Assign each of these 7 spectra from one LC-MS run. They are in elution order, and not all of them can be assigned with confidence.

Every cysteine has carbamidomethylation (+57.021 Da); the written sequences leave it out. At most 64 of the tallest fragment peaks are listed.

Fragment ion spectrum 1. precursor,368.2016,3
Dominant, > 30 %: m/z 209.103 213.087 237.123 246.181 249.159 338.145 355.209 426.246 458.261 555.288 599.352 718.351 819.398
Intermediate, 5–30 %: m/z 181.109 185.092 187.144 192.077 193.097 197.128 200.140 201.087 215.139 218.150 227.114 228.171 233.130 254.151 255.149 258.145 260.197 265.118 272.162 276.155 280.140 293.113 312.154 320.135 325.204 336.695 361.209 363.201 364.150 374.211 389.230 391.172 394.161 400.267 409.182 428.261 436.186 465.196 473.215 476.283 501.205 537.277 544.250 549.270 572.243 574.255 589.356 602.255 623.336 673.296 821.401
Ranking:
1. LGITYEAHAK: secure
Measured neutral mass: 1101.583 Da
Ion assignments:
- 555.29: y5
- 426.25: y4
- 355.21: y3
- 819.40: y7
- 718.35: y6
- 338.15: internal EAH
- 218.15: y2
- 409.18: internal EAHA
- 537.28: y5-H2O
- 280.14: internal AHA
- 320.14: internal EAH-H2O
- 501.21: internal YEAH
- 364.15: internal YEA
- 272.16: internal GIT
- 254.15: internal GIT-H2O
- 394.16: internal TYE
- 465.20: internal TYEA
- 200.14: y2-H2O

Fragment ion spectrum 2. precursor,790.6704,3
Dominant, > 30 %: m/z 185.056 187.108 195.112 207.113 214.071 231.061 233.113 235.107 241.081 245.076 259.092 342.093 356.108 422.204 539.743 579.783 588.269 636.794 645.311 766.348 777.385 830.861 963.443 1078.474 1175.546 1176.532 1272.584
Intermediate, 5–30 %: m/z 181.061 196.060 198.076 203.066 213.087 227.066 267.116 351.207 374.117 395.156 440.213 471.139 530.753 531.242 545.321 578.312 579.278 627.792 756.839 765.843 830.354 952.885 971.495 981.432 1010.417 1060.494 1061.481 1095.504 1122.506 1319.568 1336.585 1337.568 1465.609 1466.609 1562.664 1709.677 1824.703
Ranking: unassigned
Measured neutral mass: 2368.989 Da

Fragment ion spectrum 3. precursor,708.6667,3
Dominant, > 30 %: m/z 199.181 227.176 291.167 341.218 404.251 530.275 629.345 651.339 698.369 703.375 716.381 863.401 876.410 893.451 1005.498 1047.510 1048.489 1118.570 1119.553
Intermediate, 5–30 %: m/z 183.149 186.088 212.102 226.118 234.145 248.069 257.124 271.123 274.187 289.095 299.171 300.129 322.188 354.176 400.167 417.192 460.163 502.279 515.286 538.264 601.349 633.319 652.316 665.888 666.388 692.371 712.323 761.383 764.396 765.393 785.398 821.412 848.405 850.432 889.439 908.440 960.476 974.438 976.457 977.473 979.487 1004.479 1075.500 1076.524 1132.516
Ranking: unidentified
Measured neutral mass: 2122.978 Da

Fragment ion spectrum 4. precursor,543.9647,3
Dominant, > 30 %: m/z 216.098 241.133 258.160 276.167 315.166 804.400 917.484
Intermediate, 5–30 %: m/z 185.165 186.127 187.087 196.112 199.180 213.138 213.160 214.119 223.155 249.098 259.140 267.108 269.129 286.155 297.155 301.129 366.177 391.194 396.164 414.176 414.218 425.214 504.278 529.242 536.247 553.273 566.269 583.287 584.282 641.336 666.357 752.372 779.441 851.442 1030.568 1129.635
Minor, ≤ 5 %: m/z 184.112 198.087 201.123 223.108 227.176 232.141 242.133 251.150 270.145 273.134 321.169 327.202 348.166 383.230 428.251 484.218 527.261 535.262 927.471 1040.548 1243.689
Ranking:
1. WVTNVLLYHIDTR: secure
Measured neutral mass: 1628.872 Da
Ion assignments:
- 276.17: y2
- 216.10: internal TN
- 804.40: y6
- 258.16: a2
- 917.48: y7
- 315.17: internal VTN
- 1030.57: y8
- 641.34: y5
- 504.28: y4
- 301.13: internal YH
- 391.19: y3
- 199.18: internal LL-CO
- 366.18: internal HID
- 214.12: internal NV
- 1129.64: y9
- 297.16: internal VTN-H2O
- 213.16: internal VL
- 529.24: internal YHID
- 259.14: y2-NH3
- 286.16: b2
- 185.17: internal VL-CO
- 583.29: b5-NH3
- 223.16: internal HI-CO
- 428.25: internal TNVL
- 251.15: internal HI
- 327.20: internal NVL
- 198.09: internal TN-H2O
- 321.17: y5++
- 201.12: internal VT
- 484.22: b4-NH3
- 273.13: internal YH-CO
- 227.18: internal LL
- 1243.69: y10

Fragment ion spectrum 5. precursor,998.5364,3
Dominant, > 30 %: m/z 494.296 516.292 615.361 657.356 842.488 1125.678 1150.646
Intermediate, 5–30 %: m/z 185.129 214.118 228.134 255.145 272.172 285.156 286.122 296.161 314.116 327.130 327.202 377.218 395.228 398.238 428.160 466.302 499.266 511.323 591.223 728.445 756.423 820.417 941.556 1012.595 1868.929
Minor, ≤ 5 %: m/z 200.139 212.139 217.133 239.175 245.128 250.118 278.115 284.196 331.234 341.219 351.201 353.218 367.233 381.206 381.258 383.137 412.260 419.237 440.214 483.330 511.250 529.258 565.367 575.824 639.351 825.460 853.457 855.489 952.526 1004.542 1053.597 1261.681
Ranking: not identified
Measured neutral mass: 2992.587 Da

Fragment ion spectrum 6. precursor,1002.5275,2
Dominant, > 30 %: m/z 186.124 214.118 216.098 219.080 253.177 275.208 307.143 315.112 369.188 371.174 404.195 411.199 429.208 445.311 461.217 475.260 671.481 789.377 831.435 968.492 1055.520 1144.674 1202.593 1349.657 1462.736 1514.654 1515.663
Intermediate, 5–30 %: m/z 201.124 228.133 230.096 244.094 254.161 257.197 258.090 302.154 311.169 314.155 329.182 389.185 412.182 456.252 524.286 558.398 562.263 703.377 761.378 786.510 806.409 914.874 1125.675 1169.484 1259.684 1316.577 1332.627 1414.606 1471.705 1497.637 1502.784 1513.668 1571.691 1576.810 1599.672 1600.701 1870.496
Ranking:
1. NVNTLLFFSHQLDTAQR: probable
Measured neutral mass: 2003.040 Da
Ion assignments:
- 1349.66: y11
- 475.26: y4
- 1202.59: y10
- 186.12: a2
- 1462.74: y12
- 214.12: b2
- 1055.52: y9
- 411.20: b4-H2O
- 429.21: b4
- 968.49: y8
- 831.44: y7
- 524.29: b5-H2O
- 311.17: internal NTL-H2O
- 1332.63: y11-NH3
- 329.18: internal NTL
- 412.18: b4-NH3
- 703.38: y6

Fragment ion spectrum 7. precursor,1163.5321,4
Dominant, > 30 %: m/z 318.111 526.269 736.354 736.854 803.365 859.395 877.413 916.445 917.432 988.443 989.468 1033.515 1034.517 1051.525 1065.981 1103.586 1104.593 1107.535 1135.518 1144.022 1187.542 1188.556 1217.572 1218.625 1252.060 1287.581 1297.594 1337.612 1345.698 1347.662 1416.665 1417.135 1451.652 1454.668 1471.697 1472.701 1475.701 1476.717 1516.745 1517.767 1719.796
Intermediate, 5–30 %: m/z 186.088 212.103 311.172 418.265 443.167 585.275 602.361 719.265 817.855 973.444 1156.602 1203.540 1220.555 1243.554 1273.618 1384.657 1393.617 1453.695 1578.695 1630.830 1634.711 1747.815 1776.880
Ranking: no reliable match
Measured neutral mass: 4650.099 Da

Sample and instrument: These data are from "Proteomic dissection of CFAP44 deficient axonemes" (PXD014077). The specimen is from Leishmania mexicana MHOM/GT/2001/U1103. Experimental condition: strain: MHOM/GT/2001/U1103 Cas9 T7; material: flagellar skeletons (axonemes) of promastigotes; genotype: parental (Cas9 T7); extract: detergent- and salt-insoluble flagellar skeleton fraction. The protease used was trypsin. Mass spectrometer Q Exactive, fragmentation HCD.